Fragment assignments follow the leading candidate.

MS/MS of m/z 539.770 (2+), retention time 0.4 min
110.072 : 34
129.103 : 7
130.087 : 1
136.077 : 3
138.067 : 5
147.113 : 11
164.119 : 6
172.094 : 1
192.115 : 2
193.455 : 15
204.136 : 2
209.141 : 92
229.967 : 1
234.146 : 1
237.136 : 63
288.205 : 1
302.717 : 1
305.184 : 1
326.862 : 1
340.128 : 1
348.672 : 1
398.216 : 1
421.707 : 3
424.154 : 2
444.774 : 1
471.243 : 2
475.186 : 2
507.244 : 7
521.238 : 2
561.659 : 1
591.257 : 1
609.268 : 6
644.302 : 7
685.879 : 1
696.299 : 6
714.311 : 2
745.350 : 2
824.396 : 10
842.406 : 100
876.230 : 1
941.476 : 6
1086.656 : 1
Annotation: y1 +K = 147.113 | y2 +S = 234.146 | y3 +A = 305.184 | y5 +SD = 507.244 | y6 +H = 644.302 | y7 +T = 745.350 | y8 +P = 842.406 | y8++ = 421.707 | y9 +V = 941.476 | y9++ = 471.243 | b2 +HV = 237.136 | y1-H2O = 129.103 | y1-NH3 = 130.087 | y8-H2O = 824.396 | a2 = 209.141 | internal-HSD = 340.128 | internal-PTHSDA = 609.268 | imm. H = 110.072
Top hit: HVPTHSDASK
Chance of being right: 99%
Chemical formula: C45H71N15O16 | Observed mass: 1077.525 Da | Order not shown by the fragments: S6-D7

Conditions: The sample comes from Homo sapiens. The sample: material: saliva; clinical group: healthy. The method of fragmentation was HCD.